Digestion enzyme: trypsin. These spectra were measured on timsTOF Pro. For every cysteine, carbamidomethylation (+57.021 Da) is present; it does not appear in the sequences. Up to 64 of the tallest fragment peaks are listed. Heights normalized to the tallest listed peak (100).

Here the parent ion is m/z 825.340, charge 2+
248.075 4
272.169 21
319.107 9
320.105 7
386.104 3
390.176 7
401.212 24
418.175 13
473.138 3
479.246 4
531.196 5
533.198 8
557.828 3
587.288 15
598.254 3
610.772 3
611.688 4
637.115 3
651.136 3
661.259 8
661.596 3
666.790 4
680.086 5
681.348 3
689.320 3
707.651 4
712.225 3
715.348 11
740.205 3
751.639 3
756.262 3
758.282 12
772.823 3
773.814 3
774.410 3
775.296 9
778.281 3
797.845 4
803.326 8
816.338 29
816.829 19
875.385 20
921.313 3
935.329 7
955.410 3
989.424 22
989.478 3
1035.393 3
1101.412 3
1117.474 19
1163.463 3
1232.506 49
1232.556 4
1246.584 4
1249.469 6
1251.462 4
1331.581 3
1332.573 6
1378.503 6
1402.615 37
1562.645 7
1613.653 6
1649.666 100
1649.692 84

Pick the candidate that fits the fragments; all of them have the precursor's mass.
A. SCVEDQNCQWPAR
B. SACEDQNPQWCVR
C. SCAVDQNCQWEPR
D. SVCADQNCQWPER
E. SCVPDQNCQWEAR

It is C, SCAVDQNCQWEPR. Totals of matched b and y ions: 3 for A, 3 for B, 19 for C, 14 for D and 3 for E.

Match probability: 99%
Peak identities: 272.169 -> y2; 319.107 -> b3; 401.212 -> y3; 418.175 -> b4; 531.196 -> internal-QNCQ; 533.198 -> b5; 587.288 -> y4; 661.259 -> b6; 715.348 -> y5; 758.282 -> b7-17; 772.823 -> y12-18(2+); 775.296 -> b7; 816.338 -> p-18(2+); 816.829 -> p-17(2+); 875.385 -> y6; 935.329 -> b8; 989.424 -> y7; 1117.474 -> y8; 1232.506 -> y9; 1249.469 -> b10; 1331.581 -> y10; 1378.503 -> b11; 1402.615 -> y11; 1562.645 -> y12; 1649.666 -> p